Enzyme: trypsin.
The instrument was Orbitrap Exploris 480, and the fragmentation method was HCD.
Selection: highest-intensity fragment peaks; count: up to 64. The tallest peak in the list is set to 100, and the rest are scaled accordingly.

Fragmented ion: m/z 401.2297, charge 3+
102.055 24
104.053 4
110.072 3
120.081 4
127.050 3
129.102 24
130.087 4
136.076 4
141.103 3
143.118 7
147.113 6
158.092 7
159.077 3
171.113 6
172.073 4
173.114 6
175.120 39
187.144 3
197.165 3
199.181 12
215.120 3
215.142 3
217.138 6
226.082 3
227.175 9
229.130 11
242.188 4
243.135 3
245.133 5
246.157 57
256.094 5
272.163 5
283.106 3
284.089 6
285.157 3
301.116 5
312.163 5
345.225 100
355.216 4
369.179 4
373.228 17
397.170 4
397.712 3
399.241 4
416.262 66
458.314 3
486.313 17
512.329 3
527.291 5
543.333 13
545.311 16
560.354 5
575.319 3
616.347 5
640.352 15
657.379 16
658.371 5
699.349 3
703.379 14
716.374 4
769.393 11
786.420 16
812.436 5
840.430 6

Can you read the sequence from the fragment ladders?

Precursor record: m/z 401.2297 | charge 3+ | neutral mass 1200.667 Da.

y series from the C-terminal end, starting value H2O + H+ (19.018):
y1 175.120: +156.102 = R
y2 246.157: +71.037 = A
y3 345.225: +99.068 = V
y4 416.262: +71.037 = A
y5 545.311: +129.049 = E
y7 716.374: +171.063 = a gap that fits G + N (order open)
Final y -> MH+: 485.30 = a gap, left open

b series, reading in from the N-terminus, initial value a proton (1.007):
b2 242.188: +241.181 = a gap that fits K + L/I (order open)
b3 373.228: +131.040 = M
b4 486.313: +113.085 = L/I
b5 543.333: +57.020 = G
b6 657.379: +114.046 = N
b7 786.420: +129.041 = E

Partial sequence: <241.181>MLGNEAVAR. I and L are not distinguished.

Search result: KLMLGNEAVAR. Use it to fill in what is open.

241.181: KL, 241.179 by calculation
Its calculated mass is 1200.665 Da, and the precursor gives 1200.667.

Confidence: 0.99
Labelled peaks: 102.055 immonium E, 104.053 immonium M, 143.118 int(LG-CO), 158.092 y1-NH3, 171.113 int(LG), 172.073 int(GN), 173.114 y3(2+), 175.120 y1, 217.138 int(LM-CO), 229.130 y2-NH3, 242.188 b2, 245.133 int(LM), 246.157 y2, 283.106 int(GNE-H2O), 285.157 int(LGN), 301.116 int(GNE), 345.225 y3, 355.216 b3-H2O, 373.228 b3, 399.241 y4-NH3, 416.262 y4, 458.314 a4, 486.313 b4, 527.291 y5-H2O, 543.333 b5, 545.311 y5, 640.352 b6-NH3, 657.379 b6, 699.349 y7-NH3, 716.374 y7, 769.393 b7-NH3, 786.420 b7, 812.436 y8-NH3, 840.430 b8-NH3